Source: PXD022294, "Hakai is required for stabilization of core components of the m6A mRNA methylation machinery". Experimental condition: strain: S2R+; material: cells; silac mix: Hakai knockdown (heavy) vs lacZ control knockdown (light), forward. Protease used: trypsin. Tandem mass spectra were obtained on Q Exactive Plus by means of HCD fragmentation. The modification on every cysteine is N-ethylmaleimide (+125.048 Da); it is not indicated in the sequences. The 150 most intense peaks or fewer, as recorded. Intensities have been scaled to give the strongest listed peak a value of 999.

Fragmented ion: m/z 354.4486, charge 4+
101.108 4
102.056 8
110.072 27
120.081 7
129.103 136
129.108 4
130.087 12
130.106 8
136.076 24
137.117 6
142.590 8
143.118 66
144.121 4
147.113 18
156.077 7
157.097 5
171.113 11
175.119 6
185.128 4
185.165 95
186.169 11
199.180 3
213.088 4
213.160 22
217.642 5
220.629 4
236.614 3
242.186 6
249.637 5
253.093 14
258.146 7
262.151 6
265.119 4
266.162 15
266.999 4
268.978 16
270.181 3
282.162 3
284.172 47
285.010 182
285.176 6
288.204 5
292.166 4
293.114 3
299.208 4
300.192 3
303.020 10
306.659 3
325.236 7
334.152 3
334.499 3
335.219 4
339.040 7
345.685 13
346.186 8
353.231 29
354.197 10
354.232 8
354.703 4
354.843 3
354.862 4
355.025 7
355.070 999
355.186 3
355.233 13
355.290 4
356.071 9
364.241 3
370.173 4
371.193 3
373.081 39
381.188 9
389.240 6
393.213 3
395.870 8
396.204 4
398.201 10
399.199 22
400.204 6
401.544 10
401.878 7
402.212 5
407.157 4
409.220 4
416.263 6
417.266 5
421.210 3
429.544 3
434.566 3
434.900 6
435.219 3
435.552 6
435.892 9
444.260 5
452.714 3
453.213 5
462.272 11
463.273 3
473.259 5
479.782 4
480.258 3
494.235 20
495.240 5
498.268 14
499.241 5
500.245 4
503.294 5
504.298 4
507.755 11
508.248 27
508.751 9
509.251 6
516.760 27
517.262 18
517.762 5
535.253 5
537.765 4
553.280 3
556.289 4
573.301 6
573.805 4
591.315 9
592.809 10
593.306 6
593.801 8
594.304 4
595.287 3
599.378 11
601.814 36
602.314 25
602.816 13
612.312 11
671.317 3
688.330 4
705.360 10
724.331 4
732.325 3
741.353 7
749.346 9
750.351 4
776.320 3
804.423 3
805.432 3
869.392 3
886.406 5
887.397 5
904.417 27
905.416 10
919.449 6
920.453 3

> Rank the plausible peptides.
{"LVGLKYENVDHK": "very strong"}

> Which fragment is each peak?
ion	m/z
y1 +K	147.113
y2 +H	284.172
y2++	142.590
y3 +D	399.199
y4 +V	498.268
y4++	249.637
y5 +N	612.312
y5++	306.659
y6 +E	741.353
y7 +Y	904.417
y7++	452.714
y8++ +K	516.760
y9++ +L	573.301
y10++ +G	601.814
y10+++	401.544
y11+++ +V	434.566
b2 +LV	213.160
b3 +G	270.181
y1-H2O	129.103
y1-NH3	130.087
y2-H2O	266.162
y3-H2O	381.188
y4-H2O	480.258
y5-NH3	595.287
y6-NH3	724.331
y7-H2O	886.406
y7-NH3	887.397
y8-H2O++	507.755
y8-NH3++	508.248
y10-H2O++	592.809
a2	185.165
a3	242.186
int GLK	299.208
int YEN	407.157
int KYE	421.210
int GLKY	462.272
int KYEN	535.253
imm(K)	101.108
imm(E)	102.056
imm(H)	110.072
imm(Y)	136.076
y1-H2O iso1	130.106
a2 iso1	186.169
y2 iso1	285.176
y3 iso1	400.204
y10+++ iso1	401.878
y10+++ iso2	402.212
int GLKY iso1	463.273
y8-NH3++ iso1	508.751
y8-NH3++ iso2	509.251
y8++ iso1	517.262
y8++ iso2	517.762
y9++ iso1	573.805
y10-H2O++ iso1	593.306
y10++ iso1	602.314
y10++ iso2	602.816
y7 iso1	905.416

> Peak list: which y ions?
y1, y2, y3, y4, y5, y6, y7, y8, y9, y10 and y11.